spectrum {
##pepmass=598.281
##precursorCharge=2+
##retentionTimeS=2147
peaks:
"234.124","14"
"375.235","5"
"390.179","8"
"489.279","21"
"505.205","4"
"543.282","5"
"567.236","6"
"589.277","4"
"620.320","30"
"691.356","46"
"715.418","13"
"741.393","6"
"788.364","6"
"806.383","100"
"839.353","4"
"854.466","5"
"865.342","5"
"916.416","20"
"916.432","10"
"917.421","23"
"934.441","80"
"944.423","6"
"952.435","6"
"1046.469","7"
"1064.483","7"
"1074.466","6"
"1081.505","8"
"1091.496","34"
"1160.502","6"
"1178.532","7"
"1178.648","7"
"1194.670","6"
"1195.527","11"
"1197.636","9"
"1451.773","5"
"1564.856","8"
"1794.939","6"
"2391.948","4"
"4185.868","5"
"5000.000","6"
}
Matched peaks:
a2	234.124
y3	375.235
b3	390.179
y4	489.279
b4	505.205
parent-18(2+)	589.277
y5	620.320
y6	691.356
y7	806.383
y8-18	916.432
y8-17	917.421
y8	934.441
y9-17	1064.483
y9	1081.505
Likeliest peptide: NFQDAMNVTR
Match confidence: 99%
PTMs: none
Monoisotopic mass: 1194.5452 Da
Share of listed intensity explained: 63%
Bond coverage: 7 of 9
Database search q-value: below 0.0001
Observed mass: 1194.547 Da
Order taken from the database: V8-R10

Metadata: Biological source: Adineta vaga. Proteolytic enzyme: trypsin. Measurements were performed with timsTOF Pro as the instrument.